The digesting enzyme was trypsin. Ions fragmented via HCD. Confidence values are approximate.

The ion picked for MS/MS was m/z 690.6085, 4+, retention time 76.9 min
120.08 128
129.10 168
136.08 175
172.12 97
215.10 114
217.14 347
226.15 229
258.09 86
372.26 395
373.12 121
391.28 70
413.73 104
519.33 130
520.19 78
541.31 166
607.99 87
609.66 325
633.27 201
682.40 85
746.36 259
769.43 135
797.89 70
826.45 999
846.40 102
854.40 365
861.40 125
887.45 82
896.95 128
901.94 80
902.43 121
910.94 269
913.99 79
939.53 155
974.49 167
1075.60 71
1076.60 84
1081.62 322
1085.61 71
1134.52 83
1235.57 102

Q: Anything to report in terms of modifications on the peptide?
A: Yes. Present: carbamidomethylation on C9.

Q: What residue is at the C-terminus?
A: The residue is lysine (K).

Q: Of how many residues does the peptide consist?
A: The peptide is 23 residues long.

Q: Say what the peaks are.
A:
y3 +PKK 372.26
y4 +F 519.33
y5 +Y 682.40
y6 +S 769.43
y7 +G 826.45
y7 2+ 413.73
y8 +L 939.53
y22 3+ 887.45
b2 +VD 215.10
b7 861.40
b8 +L 974.49
b9 +C[Carbamidomethyl] 1134.52
b10 +T 1235.57
b14 2+ 854.40
b15 2+ +L 910.94
y1-H2O 129.10
b15-H2O 2+ 901.94
b15-NH3 2+ 902.43
internal PK 226.15
immonium F 120.08
immonium Y 136.08

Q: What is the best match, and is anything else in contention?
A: VDVFREDLC[Carbamidomethyl]TKTENLLGSYFPKK
ID confidence: very strong, 99%

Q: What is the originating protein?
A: Proteasome activator complex subunit 1 (PSME1, Q06323), residues 14 to 36.

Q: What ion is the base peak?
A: At m/z 826.45 the ion is y7, which denotes the last 7 residues (GSYFPKK), charge 1+.